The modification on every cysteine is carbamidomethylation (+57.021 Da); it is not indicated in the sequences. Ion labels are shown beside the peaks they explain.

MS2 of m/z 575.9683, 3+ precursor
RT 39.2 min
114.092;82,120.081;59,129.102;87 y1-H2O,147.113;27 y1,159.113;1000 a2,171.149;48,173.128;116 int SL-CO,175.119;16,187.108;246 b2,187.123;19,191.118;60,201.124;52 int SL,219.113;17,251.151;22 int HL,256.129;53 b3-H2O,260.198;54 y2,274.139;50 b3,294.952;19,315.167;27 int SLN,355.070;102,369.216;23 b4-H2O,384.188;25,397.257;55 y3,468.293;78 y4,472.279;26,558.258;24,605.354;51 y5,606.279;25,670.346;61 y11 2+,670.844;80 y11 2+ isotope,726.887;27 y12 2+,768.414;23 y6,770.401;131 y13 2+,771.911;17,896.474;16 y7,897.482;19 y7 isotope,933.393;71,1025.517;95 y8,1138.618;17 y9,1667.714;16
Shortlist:
- SVSLNSIEQYHAHLK - secure
PTMs: none
Error: -0.9 ppm
Intensity explained: 79%
Protein match: Zinc finger matrin-type protein 4 (ZMAT4, Q9H898)
Location: 204-218
Species: Homo sapiens
Precursor neutral mass: 1724.883 Da

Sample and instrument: Biological source: Homo sapiens. Frag. method: HCD.